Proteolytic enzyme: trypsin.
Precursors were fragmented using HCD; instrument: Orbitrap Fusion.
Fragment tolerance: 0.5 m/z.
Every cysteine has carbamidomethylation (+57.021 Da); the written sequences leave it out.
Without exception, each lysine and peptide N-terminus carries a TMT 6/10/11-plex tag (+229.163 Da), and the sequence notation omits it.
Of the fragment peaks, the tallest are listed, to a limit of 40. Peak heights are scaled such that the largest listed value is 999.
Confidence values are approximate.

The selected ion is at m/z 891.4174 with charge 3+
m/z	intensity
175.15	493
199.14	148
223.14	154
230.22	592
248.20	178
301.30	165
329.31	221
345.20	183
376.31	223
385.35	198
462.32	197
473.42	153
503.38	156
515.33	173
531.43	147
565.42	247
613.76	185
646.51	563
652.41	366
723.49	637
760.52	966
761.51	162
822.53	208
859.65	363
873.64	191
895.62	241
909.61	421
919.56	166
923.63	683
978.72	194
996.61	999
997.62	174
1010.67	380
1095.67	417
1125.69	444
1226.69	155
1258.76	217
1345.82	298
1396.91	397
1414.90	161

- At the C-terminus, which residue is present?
  R, that is, arginine.

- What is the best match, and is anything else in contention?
  TSLDNYSDTTSYVSSVASTSSDR 99%

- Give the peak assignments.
  y1 (175.15), y5 (565.42), y6 (652.41), y7 (723.49), y8 (822.53), y9 (909.61), y10 (996.61), y11 (1095.67), y12 (1258.76), y13 (1345.82), b3 (531.43), b4 (646.51), b5 (760.52), b6 (923.63), b7 (1010.67), b8 (1125.69), b9 (1226.69), b11 (1414.90), b14-18^2+ (873.64), a6 (895.62), b5 iso1 (761.51), y10 iso1 (997.62)